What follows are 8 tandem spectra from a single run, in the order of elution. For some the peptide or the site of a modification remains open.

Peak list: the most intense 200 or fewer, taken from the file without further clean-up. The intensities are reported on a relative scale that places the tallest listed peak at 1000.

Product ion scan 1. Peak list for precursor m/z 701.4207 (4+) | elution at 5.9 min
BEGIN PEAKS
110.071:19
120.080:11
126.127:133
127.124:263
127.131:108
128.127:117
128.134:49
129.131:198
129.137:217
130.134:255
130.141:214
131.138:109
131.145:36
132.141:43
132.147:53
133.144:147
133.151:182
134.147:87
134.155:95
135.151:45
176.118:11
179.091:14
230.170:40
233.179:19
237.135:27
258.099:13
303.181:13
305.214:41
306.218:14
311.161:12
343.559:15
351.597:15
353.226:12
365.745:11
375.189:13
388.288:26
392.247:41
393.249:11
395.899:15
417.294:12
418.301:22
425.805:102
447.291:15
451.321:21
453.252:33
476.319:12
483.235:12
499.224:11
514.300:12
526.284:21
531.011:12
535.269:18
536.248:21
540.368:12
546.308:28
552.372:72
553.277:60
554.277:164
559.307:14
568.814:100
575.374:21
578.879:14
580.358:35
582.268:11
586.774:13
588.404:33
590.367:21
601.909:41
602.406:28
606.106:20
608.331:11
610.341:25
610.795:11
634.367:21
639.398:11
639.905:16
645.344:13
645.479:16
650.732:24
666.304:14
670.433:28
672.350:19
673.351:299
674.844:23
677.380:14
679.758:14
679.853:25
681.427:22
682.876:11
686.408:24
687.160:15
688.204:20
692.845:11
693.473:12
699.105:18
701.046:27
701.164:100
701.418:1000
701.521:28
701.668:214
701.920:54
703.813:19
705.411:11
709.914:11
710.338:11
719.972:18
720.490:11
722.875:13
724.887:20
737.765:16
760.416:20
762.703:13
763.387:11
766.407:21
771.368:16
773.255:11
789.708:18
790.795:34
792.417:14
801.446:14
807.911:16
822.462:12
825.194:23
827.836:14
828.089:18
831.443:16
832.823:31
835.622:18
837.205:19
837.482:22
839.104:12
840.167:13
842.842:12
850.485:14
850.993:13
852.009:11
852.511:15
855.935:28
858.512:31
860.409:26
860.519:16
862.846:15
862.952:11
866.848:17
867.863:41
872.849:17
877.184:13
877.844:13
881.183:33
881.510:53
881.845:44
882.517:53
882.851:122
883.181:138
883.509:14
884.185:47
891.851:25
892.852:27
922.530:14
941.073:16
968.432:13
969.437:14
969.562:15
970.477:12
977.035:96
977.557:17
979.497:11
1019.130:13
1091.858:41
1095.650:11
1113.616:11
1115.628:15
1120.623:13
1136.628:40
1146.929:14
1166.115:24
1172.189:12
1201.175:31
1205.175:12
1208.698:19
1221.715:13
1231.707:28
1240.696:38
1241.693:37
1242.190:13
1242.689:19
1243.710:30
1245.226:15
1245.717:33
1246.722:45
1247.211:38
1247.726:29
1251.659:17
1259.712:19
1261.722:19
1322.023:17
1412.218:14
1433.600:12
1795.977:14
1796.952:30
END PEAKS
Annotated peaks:
y1 +K[+304.2071]	451.321
y2 +E	580.358
y5 +RGE	922.530
y7 +VD	1136.628
y7++	568.814
y8 +D	1251.659
y9++ +I	682.876
y12++ +VHV	850.485
y15++ +PGV	977.035
b1 +[+304.2071]-L	418.301
b2++ +K[+304.2071]	425.805
b5++ +PGV	552.372
b6++ +V	601.909
b7++ +H	670.433
b7+++	447.291
b8++ +V	719.972
b12++	941.073
b13++ +R	1019.130
b13+++	679.758
y5-NH3++	453.252
y11-NH3++	792.417
b2-NH3++	417.294
p++++	701.418
Imm-H	110.071
whole tag	305.214
reporter ion	126.127
reporter ion	127.124
reporter ion	127.131
reporter ion	128.127
reporter ion	128.134
reporter ion	129.131
reporter ion	129.137
reporter ion	130.134
reporter ion	130.141
reporter ion	131.138
reporter ion	131.145
reporter ion	132.141
reporter ion	132.147
reporter ion	133.144
reporter ion	133.151
reporter ion	134.147
reporter ion	134.155
reporter ion	135.151
whole tag isotope	306.218
b6++ isotope	602.406
p++++ isotope	701.668
p++++ 2nd isotope	701.920
y12++ isotope	850.993
Call: [+304.2071]-LK[+304.2071]PGVVHVIDVDRGEEK[+304.2071] [99%]
Precursor mass error: -1.7 ppm | Protein's organism: Homo sapiens | Order taken from the database: P3-V5, V11-D12, G14-E15

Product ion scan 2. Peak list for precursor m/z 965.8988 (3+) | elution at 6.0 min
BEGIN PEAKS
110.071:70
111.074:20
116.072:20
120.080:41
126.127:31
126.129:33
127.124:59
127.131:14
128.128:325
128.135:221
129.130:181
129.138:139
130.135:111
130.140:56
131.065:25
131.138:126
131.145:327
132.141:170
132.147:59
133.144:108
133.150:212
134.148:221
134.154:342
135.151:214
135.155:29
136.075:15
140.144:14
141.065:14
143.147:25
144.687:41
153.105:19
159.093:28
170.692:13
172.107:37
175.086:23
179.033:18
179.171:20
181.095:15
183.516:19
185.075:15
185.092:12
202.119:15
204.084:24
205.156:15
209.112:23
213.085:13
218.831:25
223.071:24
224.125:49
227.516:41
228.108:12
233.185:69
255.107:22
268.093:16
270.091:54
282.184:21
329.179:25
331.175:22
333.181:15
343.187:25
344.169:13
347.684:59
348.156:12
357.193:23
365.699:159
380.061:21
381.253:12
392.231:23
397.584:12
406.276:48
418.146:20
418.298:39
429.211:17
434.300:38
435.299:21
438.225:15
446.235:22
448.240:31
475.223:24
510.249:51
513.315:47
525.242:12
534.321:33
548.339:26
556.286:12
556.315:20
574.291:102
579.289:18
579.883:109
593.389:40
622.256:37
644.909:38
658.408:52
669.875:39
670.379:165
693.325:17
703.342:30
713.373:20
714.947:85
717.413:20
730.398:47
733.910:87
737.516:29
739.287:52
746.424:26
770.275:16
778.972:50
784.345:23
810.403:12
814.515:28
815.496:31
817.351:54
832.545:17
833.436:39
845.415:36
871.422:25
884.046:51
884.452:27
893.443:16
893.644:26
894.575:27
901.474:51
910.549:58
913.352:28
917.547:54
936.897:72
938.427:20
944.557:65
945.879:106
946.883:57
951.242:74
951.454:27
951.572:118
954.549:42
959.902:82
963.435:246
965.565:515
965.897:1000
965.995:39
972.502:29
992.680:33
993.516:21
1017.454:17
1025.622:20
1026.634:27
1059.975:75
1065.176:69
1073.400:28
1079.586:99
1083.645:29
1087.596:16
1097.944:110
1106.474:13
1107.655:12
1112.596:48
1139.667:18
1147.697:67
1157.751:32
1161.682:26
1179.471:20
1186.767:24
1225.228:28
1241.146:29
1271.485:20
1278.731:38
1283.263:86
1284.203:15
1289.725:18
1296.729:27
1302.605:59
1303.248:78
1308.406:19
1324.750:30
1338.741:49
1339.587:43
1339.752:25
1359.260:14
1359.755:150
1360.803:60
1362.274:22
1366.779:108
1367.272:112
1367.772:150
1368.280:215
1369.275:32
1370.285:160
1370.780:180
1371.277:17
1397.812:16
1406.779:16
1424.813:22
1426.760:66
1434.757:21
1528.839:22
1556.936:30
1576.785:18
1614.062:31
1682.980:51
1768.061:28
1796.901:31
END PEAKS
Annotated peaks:
y4	446.235
y6 +QR	730.398
y6++	365.699
y7 +D	845.415
y12	1338.741
y12++	669.875
y13++ +Q	733.910
y20++	1079.586
b1 +[+304.2071]-K[+304.2071]	737.516
b4 +LAA	992.680
b6 +GH	1186.767
b7++ +E	658.408
b8++ +L	714.947
b9 +Q	1556.936
b9++	778.972
b11++ +PL	884.046
b14++ +AIV	1025.622
b17++ +DQR	1225.228
b20++ +PSS	1360.803
y3-H2O	331.175
y4-NH3	429.211
y6-NH3	713.373
y6-NH3++	357.193
y10-NH3++	556.286
b12-H2O++	910.549
a3	893.644
p-NH3+++	959.902
p+++	965.565
int PLA	282.184
Imm-H	110.071
reporter ion	126.127
reporter ion	126.129
reporter ion	127.124
reporter ion	127.131
reporter ion	128.128
reporter ion	128.135
reporter ion	129.130
reporter ion	129.138
reporter ion	130.135
reporter ion	130.140
reporter ion	131.138
reporter ion	131.145
reporter ion	132.141
reporter ion	132.147
reporter ion	133.144
reporter ion	133.150
reporter ion	134.148
reporter ion	134.154
reporter ion	135.151
reporter ion	135.155
y12++ isotope	670.379
p+++ isotope	965.897
y12 isotope	1339.752
Call: [+304.2071]-K[+304.2071]LAAGHELQPLAIVDQRPSSR at M+1 [99%]
Protein's organism: Homo sapiens | Order taken from the database: L2-A4, G5-H6, P10-L11, A12-V14, Q16-R17, P18-S20

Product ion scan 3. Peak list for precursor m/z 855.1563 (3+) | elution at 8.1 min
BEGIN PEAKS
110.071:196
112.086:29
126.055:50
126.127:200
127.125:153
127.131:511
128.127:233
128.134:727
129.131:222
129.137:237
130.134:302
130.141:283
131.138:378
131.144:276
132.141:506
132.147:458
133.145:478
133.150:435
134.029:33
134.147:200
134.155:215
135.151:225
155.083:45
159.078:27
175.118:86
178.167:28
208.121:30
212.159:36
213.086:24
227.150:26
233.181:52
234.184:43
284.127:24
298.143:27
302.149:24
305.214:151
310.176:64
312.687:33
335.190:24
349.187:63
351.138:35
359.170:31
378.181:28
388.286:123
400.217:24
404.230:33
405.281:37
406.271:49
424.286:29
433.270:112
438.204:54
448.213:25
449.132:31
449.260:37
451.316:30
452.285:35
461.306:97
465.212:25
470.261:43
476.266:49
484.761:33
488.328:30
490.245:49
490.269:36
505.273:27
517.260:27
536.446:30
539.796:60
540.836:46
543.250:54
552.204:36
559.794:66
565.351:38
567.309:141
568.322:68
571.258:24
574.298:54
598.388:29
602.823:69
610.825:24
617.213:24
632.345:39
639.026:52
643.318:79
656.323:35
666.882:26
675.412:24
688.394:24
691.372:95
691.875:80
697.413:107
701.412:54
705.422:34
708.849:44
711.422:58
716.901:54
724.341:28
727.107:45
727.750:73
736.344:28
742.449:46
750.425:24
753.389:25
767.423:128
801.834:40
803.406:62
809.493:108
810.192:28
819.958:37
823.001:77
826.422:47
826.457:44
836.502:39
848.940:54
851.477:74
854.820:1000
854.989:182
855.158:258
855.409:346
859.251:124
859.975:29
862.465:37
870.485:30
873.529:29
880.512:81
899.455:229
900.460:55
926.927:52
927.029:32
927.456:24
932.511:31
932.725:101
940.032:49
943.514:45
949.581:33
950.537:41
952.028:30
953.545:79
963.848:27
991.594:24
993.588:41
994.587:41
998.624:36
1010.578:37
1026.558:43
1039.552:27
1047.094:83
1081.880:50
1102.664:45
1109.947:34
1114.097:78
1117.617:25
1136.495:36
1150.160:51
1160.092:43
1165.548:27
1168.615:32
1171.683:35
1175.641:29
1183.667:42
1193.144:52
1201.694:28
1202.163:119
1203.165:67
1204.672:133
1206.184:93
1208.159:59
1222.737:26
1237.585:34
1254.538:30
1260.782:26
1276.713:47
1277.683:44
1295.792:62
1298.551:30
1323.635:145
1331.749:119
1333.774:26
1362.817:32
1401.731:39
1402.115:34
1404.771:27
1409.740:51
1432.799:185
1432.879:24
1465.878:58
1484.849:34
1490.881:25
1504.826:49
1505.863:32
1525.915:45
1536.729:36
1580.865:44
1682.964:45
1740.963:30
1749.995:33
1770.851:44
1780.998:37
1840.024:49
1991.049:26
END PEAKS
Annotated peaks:
y1 +R	175.118
y5	574.298
y8 +PEV	899.455
y9 +K[+304.2071]	1331.749
y10 +T	1432.799
y10++	716.901
y12 +LH	1682.964
b1 +[+304.2071]-F	452.285
b2 +D	567.309
b4 +VT	767.423
b5 +L	880.512
b6 +L	993.588
y6-NH3	656.323
y14-H2O++	940.032
y16-H2O++	1047.094
a1	424.286
p+++	854.820
Imm-H	110.071
Imm-R-NH3	112.086
whole tag	305.214
reporter ion	126.127
reporter ion	127.125
reporter ion	127.131
reporter ion	128.127
reporter ion	128.134
reporter ion	129.131
reporter ion	129.137
reporter ion	130.134
reporter ion	130.141
reporter ion	131.138
reporter ion	131.144
reporter ion	132.141
reporter ion	132.147
reporter ion	133.145
reporter ion	133.150
reporter ion	134.147
reporter ion	134.155
reporter ion	135.151
p+++ isotope	855.158
y8 isotope	900.460
b6 isotope	994.587
Call: [+304.2071]-FDVTLLHTK[+304.2071]PEVAAQER at M+1 [99%]
Protein's organism: Homo sapiens | Order taken from the database: V3-T4, P10-V12, A13-E16

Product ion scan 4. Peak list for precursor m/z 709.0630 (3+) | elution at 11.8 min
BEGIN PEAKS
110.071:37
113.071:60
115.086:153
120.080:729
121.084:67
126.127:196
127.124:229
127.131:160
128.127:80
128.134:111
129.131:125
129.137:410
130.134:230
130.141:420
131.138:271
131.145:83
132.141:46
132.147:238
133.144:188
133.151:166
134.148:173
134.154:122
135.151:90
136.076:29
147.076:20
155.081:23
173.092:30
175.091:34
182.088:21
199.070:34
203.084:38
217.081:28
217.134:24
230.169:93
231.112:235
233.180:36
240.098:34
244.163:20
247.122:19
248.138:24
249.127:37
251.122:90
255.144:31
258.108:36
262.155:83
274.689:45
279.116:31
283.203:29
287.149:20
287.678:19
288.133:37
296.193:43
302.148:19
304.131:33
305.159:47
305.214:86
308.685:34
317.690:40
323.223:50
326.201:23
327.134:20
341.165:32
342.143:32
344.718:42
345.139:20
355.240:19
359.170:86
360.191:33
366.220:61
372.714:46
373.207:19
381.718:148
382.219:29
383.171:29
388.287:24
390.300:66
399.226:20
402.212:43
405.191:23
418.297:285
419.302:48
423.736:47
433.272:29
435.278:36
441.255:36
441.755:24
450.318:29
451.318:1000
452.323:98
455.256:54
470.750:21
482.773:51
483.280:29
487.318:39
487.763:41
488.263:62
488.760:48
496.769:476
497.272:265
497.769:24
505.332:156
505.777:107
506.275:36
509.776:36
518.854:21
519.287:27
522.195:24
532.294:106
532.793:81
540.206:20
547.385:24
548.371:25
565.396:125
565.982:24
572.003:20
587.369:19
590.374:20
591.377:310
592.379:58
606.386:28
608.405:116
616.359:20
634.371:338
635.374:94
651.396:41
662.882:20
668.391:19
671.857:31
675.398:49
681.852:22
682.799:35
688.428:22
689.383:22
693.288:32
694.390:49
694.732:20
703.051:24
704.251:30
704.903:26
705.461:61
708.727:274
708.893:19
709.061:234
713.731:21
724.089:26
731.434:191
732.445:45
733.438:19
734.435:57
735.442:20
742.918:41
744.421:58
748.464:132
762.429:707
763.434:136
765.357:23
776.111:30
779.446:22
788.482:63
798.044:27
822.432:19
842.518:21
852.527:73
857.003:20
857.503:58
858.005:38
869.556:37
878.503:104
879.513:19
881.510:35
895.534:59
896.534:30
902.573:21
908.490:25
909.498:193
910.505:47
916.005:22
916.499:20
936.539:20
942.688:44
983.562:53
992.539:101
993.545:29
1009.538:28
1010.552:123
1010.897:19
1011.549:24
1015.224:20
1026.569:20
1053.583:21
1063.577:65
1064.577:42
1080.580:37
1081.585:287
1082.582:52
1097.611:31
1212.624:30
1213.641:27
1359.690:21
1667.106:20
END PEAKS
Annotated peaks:
y1 +K[+304.2071]	451.318
b1 +[+304.2071]-I	418.297
b2 +S	505.332
b3 +E	634.371
b4 +Q	762.429
b5 +F	909.498
b2-H2O	487.318
b3-H2O	616.359
b4-H2O	744.421
a1	390.300
a4	734.435
p-NH3+++	703.051
p+++	708.727
int SEQ	345.139
Imm-F	120.080
whole tag	305.214
reporter ion	126.127
reporter ion	127.124
reporter ion	127.131
reporter ion	128.127
reporter ion	128.134
reporter ion	129.131
reporter ion	129.137
reporter ion	130.134
reporter ion	130.141
reporter ion	131.138
reporter ion	131.145
reporter ion	132.141
reporter ion	132.147
reporter ion	133.144
reporter ion	133.151
reporter ion	134.148
reporter ion	134.154
reporter ion	135.151
Imm-F isotope	121.084
b1 isotope	419.302
y1 isotope	452.323
b3 isotope	635.374
p+++ isotope	709.061
a4 isotope	735.442
b4 isotope	763.434
b5 isotope	910.505
Call: [+304.2071]-ISEQFSAM[+15.9949]FRRK[+304.2071] at M+1 [90%]
Protein's organism: Homo sapiens | Order taken from the database: S6-R11

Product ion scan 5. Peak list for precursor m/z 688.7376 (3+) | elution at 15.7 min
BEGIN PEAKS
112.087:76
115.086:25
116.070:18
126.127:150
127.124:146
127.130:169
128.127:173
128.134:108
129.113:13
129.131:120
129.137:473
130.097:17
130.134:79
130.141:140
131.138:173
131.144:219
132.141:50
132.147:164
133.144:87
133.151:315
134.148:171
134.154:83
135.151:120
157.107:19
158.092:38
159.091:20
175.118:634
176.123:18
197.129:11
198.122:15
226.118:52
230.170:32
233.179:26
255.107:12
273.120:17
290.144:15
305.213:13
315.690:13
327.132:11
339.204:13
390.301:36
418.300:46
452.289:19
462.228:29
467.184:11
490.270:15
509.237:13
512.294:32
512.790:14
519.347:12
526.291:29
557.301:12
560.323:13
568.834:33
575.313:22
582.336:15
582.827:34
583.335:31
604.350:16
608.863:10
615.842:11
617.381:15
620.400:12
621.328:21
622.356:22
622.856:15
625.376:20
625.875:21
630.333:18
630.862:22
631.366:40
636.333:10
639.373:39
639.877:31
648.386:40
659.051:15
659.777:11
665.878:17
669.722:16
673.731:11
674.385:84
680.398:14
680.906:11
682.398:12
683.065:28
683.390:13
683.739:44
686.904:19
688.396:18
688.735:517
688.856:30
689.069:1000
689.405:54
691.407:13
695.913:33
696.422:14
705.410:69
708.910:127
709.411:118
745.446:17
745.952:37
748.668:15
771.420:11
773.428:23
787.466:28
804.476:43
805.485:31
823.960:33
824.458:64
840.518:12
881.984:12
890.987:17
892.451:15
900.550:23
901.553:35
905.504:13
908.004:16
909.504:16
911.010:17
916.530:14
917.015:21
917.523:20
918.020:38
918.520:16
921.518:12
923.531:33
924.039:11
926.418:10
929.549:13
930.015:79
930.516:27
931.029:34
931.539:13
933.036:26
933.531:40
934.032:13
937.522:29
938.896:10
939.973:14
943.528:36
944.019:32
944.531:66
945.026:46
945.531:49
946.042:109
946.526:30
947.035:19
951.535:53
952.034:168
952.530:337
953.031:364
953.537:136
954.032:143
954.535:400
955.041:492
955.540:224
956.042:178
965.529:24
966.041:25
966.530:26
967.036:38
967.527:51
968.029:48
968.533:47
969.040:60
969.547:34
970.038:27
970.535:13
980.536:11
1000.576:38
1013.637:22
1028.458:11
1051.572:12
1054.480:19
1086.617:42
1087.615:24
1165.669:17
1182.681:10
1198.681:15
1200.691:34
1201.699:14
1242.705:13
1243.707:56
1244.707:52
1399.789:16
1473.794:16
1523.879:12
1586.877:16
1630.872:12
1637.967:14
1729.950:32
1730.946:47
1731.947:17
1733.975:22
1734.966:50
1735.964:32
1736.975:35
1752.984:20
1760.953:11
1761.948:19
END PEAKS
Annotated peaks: nothing assigned
Call: no peptide assigned

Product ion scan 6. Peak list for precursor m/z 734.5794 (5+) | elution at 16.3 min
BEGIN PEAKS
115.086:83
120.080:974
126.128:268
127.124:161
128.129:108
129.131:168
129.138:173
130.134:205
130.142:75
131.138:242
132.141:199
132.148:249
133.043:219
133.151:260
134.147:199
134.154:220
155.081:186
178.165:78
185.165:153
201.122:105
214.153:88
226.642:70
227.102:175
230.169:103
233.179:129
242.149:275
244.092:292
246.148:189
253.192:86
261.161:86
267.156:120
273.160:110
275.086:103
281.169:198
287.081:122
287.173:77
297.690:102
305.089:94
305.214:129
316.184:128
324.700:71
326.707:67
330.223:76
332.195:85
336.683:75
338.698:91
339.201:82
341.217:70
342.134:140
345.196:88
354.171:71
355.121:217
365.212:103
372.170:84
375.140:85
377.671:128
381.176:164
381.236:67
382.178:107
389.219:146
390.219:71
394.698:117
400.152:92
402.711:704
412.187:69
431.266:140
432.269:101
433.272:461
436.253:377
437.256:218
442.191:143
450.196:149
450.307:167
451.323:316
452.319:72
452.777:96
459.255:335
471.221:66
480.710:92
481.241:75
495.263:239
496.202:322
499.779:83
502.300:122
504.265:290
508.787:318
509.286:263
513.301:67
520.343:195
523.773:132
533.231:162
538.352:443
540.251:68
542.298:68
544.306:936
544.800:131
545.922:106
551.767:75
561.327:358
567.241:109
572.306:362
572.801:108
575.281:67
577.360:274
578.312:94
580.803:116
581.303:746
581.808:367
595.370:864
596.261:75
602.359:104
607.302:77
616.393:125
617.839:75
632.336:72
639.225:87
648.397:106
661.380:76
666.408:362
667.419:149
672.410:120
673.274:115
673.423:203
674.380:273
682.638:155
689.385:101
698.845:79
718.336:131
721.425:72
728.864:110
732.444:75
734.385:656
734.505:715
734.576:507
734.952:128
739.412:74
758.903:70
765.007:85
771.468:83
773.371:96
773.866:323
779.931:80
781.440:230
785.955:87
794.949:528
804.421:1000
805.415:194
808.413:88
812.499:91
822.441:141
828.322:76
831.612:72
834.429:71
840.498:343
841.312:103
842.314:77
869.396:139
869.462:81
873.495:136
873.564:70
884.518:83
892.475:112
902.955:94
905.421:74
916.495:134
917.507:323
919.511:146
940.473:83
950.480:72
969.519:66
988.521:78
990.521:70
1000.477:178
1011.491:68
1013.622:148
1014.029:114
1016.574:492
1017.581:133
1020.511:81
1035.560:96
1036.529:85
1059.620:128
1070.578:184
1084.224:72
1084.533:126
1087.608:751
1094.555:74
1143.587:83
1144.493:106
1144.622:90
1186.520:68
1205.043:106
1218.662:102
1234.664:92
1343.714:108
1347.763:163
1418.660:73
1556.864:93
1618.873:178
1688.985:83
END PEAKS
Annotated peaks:
y1 +K[+304.2071]	451.323
y2 +S	538.352
y3 +G	595.370
y4 +A	666.408
y5 +D	781.440
y7++ +PE	504.265
y9++ +PG	581.303
y12++ +GGC[+57.0215]	718.336
b1 +[+304.2071]-Q	433.272
b2 +Q	561.327
b3 +Q	689.385
b4 +D	804.421
b5 +L	917.507
b6 +V	1016.574
b7 +A	1087.608
b8 +F	1234.664
b9 +L	1347.763
y2-H2O	520.343
y2-NH3++	261.161
y3-H2O	577.360
y4-H2O	648.397
y4-H2O++	324.700
y6-H2O	892.475
y7-NH3	990.521
y7-H2O++	495.263
y8-H2O++	523.773
y9-H2O	1143.587
y9-H2O++	572.306
y12-NH3	1418.660
y13-H2O++	773.371
y13-NH3++	773.866
b2-NH3	544.306
b7-NH3	1070.578
int PG	155.081
int SL	201.122
int LQ-CO	214.153
int PE	227.102
int LQ	242.149
int QD	244.092
int GC[+57.0215]S-H2O	287.081
int GC[+57.0215]S	305.089
int AFL	332.195
int QLV	341.217
int PGPE	381.176
int FLQ	389.219
int LVAF	431.266
int PGPED	496.202
int FLQL	502.300
int PGPEDA	567.241
Imm-F	120.080
Imm-C(cam)	133.043
whole tag	305.214
reporter ion	126.128
reporter ion	127.124
reporter ion	128.129
reporter ion	129.131
reporter ion	129.138
reporter ion	130.134
reporter ion	130.142
reporter ion	131.138
reporter ion	132.141
reporter ion	132.148
reporter ion	133.151
reporter ion	134.147
reporter ion	134.154
int FLQ isotope	390.219
y9++ isotope	581.808
b6 isotope	1017.581
Call: [+304.2071]-QQQDLVAFLQLVGC[+57.0215]SLQGGC[+57.0215]PGPEDAGSK[+304.2071] at M+1 [99%]
Protein's organism: Homo sapiens | Order taken from the database: Q10-Q17, G18-C20, P21-G22, P23-E24

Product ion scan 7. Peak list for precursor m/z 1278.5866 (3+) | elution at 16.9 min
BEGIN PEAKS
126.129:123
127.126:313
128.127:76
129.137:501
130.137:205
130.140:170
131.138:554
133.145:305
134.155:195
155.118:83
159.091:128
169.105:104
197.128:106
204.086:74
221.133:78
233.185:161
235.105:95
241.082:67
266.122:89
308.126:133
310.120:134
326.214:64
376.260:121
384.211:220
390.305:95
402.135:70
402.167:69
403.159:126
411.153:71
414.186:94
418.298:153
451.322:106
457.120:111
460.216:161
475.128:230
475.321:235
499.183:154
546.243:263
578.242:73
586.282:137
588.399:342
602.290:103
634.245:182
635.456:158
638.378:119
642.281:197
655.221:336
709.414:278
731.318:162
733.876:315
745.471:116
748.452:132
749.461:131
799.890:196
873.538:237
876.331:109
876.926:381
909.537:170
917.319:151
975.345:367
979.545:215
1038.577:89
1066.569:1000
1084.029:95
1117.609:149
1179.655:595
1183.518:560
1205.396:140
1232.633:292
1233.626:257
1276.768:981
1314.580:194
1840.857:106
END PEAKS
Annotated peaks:
y4	460.216
y8	876.331
y11 +PPL	1183.518
b1 +[+304.2071]-L	418.298
b2 +G	475.321
b3 +L	588.399
b6 +GID	873.538
b8 +ED	1117.609
b9 +D	1232.633
a1	390.305
int DEDD	475.128
reporter ion	126.129
reporter ion	127.126
reporter ion	128.127
reporter ion	129.137
reporter ion	130.137
reporter ion	130.140
reporter ion	131.138
reporter ion	133.145
reporter ion	134.155
b9 isotope	1233.626
Call: [+304.2071]-LGLGIDEDDPTADDTSAAVTEEMPPLEGDDDT[-18.0106]SR [15%]; [+304.2071]-LGLGIDEDDPTADDTSAAVTEEMPPLEGDDD[-18.0106]TSR [10%]; [+304.2071]-LGLGIDEDDPTADDTSAAVTEEMPPLEGDDDTS[-18.0106]R [10%]

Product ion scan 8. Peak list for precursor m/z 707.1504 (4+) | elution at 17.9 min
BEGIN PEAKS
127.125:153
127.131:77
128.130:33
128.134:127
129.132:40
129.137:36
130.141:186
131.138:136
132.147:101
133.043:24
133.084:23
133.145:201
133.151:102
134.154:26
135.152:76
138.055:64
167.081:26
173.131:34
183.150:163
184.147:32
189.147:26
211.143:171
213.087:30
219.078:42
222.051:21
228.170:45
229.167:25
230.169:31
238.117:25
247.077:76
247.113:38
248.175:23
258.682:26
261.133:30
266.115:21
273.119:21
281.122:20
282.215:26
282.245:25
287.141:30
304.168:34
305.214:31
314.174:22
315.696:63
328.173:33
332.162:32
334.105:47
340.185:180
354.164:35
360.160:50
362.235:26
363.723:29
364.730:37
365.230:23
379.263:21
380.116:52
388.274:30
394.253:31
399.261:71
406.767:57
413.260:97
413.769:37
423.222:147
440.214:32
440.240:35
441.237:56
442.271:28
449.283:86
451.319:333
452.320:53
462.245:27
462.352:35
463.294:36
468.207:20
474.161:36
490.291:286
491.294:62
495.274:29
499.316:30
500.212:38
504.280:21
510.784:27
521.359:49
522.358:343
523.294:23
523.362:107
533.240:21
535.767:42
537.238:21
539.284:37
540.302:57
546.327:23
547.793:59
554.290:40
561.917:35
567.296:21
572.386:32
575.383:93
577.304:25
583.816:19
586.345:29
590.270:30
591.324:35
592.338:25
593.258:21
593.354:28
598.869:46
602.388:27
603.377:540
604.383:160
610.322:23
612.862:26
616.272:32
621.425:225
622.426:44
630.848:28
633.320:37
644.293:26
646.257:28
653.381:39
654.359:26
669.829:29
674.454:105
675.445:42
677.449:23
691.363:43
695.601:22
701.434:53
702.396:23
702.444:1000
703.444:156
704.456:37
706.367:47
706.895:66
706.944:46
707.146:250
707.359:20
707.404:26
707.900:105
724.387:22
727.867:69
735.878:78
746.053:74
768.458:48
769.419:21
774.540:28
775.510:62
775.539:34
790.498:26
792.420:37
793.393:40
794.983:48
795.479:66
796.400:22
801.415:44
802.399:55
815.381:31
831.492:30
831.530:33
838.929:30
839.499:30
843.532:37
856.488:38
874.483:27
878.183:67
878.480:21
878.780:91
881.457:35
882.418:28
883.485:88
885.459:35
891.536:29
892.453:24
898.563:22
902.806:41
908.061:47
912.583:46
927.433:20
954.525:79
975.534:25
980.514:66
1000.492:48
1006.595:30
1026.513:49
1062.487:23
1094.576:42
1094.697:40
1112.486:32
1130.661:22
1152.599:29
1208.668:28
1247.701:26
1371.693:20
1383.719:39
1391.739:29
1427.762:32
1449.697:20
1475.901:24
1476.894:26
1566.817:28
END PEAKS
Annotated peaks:
y1 +K[+304.2071]	451.319
y2 +A	522.358
y3 +V	621.425
y4 +M[+15.9949]	768.458
y5 +A	839.499
y6 +D	954.525
b1 +[+304.2071]-G	362.235
b2 +Q	490.291
b3 +L	603.377
b4 +V	702.444
b6 +PL	912.583
y4-CH4SO	704.456
y13-NH3++	883.485
b3-NH3	586.345
a3	575.383
a4	674.454
p-NH3++++	702.396
int PL-CO	183.150
int PL	211.143
int AM[+15.9949]	219.078
int M[+15.9949]V	247.113
int DAM[+15.9949]	334.105
int PLE	340.185
int LDM	360.160
int PLETV	540.302
int PLETVL	653.381
whole tag	305.214
reporter ion	127.125
reporter ion	127.131
reporter ion	128.130
reporter ion	128.134
reporter ion	129.132
reporter ion	129.137
reporter ion	130.141
reporter ion	131.138
reporter ion	132.147
reporter ion	133.145
reporter ion	133.151
reporter ion	134.154
reporter ion	135.152
y1 isotope	452.320
b2 isotope	491.294
y2 isotope	523.362
b3 isotope	604.383
y3 isotope	622.426
b4 isotope	703.444
Call: [+304.2071]-GQLVPLETVLDMLRDAM[+15.9949]VAK[+304.2071] at M+2 [85%]
Protein's organism: Homo sapiens | Order taken from the database: P5-L6, E7-R14

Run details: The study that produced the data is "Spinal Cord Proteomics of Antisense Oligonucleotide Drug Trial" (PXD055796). Taxon: Homo sapiens. Digestion was done with trypsin. Fragmentation was carried out by HCD, with Orbitrap Astral as the instrument.